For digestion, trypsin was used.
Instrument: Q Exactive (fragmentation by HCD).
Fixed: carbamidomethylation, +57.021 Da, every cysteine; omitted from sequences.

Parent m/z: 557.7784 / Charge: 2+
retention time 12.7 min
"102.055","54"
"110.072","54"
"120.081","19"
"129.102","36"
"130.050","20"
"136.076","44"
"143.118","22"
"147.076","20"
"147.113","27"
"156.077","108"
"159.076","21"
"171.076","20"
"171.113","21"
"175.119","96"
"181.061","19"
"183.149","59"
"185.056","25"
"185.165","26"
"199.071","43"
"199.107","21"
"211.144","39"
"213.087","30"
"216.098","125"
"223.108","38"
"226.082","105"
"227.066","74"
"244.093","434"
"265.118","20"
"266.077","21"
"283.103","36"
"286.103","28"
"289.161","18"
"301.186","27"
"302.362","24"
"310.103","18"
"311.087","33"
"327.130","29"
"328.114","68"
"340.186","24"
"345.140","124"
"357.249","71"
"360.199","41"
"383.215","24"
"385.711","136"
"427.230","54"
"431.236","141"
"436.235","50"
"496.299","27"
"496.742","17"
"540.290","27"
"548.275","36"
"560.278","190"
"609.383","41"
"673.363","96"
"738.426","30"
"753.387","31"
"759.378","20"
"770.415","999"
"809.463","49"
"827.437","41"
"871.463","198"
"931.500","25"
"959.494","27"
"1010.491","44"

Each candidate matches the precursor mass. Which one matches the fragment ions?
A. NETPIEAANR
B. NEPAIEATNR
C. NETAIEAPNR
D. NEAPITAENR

Answer: A (NETPIEAANR).

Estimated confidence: 0.99
Identified fragments: 770.415 [y7], 244.093 [b2], 871.463 [y8], 560.278 [y5], 431.236 [y4], 385.711 [y7++], 216.098 [a2], 345.140 [b3], 226.082 [b2-H2O], 673.363 [y6], 175.119 [y1], 227.066 [b2-NH3], 328.114 [b3-NH3], 183.149 [internal PI-CO], 427.230 [y8-H2O++], 102.055 [immonium E], 436.235 [y8++], 360.199 [y3], 211.144 [internal PI], 753.387 [y7-NH3], 327.130 [b3-H2O], 340.186 [internal PIE], 171.113 [internal TP-CO], 199.107 [internal TP], 289.161 [y2]